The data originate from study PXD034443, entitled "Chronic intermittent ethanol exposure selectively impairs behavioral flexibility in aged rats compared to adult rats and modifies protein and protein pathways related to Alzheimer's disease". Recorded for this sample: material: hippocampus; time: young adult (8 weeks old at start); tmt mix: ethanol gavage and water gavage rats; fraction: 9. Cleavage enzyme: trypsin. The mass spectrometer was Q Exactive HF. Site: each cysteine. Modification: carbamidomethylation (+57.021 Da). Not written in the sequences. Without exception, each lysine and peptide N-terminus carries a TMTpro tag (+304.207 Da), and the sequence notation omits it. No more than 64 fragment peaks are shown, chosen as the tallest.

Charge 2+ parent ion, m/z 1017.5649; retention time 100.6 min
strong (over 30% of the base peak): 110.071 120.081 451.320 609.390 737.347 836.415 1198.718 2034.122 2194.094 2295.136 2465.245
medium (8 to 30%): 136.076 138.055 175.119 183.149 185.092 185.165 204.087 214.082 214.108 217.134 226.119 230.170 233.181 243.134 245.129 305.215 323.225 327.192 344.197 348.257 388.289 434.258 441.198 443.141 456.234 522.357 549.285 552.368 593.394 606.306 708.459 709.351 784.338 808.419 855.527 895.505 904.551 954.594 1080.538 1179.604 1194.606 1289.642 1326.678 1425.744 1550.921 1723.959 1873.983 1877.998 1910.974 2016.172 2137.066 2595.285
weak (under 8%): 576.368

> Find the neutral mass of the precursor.
2033.115 Da, i.e. (m/z − 1.00728) × 2.

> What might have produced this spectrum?
EDGMVPFVFVGTK
Estimated probability: 0.99
Alternative assignments: none

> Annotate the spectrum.
451.320 is y1; 552.368 is y2; 609.390 is y3; 708.459 is y4; 855.527 is y5; 954.594 is y6; 1198.718 is y8; 434.258 is b1; 549.285 is b2; 606.306 is b3; 737.347 is b4; 836.415 is b5; 1080.538 is b7; 1179.604 is b8; 1326.678 is b9; 1425.744 is b10; 709.351 is a4; 808.419 is a5; 2034.122 is p; 344.197 is internal VPF; 120.081 is imm F; 305.215 is intact tag

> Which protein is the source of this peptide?
RNA-binding protein FXR1 (Fxr1, Q5XI81), residues 329 to 341; the same sequence is also encoded elsewhere (other genes: 1).

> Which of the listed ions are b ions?
b1, b2, b3, b4, b5, b7, b8, b9 and b10.

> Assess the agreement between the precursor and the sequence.
The calculated value is m/z 1017.5649, and the resulting error is 0.0 ppm.